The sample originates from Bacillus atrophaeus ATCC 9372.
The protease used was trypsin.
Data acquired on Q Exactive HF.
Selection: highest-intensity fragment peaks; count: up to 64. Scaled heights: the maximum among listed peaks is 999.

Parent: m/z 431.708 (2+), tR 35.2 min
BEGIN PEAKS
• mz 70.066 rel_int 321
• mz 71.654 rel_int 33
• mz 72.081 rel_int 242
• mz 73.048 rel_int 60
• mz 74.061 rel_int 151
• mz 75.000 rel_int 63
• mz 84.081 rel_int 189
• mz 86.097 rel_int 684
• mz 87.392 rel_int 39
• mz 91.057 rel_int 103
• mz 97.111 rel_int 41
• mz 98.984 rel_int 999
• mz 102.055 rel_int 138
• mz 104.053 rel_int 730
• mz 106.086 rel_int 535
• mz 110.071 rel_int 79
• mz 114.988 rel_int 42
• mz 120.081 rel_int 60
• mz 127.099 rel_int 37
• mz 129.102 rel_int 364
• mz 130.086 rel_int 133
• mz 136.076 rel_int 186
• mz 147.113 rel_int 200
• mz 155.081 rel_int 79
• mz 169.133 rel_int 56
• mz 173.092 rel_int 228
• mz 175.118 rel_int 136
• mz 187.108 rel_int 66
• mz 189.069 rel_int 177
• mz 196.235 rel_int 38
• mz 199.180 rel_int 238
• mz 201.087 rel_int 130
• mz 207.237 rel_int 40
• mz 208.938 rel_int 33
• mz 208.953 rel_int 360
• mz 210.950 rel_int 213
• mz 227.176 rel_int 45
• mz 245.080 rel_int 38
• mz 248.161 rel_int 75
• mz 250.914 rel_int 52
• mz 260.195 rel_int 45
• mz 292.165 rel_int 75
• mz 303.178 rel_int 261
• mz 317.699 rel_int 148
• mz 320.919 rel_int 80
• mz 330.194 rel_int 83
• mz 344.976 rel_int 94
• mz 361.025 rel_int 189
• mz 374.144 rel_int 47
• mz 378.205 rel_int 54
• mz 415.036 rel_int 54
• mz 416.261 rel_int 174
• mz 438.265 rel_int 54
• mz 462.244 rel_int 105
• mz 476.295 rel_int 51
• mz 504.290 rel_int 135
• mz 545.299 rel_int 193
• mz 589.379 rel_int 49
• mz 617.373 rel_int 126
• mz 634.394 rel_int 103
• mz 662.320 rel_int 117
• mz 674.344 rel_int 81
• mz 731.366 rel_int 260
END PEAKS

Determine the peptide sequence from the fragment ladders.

Given a precursor m/z of 431.708 and a charge of 2+, the neutral mass equals 861.401 Da.

Reading from the C-terminal end, the y series starts at water plus a proton (19.018):
y1 175.118: +156.100 = R
y? 303.178: +128.060 = a gap that could be Q, or A + G
y? 416.261: +113.083 = L/I
y? 545.299: +129.038 = E
y? 674.344: +129.045 = E
y? 731.366: +57.022 = G
From the last y ion to the whole peptide (MH+): 131.04 = M

From these steps alone: MGEEL{128.060}R. Any L could be I.

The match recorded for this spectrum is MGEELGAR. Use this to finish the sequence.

GA accounts for the 128.060 gap (calc. 128.059).
The whole peptide comes to 861.401 Da, against 861.401 measured.

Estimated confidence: confident
Peaks accounted for: {"imm(M)": 104.05, "imm(L/I)": 86.10, "y(3)": 303.18, "y(7)": 731.37, "y(5)": 545.30, "b(2)": 189.07, "y(4)": 416.26, "imm(E)": 102.06, "y(1)": 175.12, "y(6)": 674.34}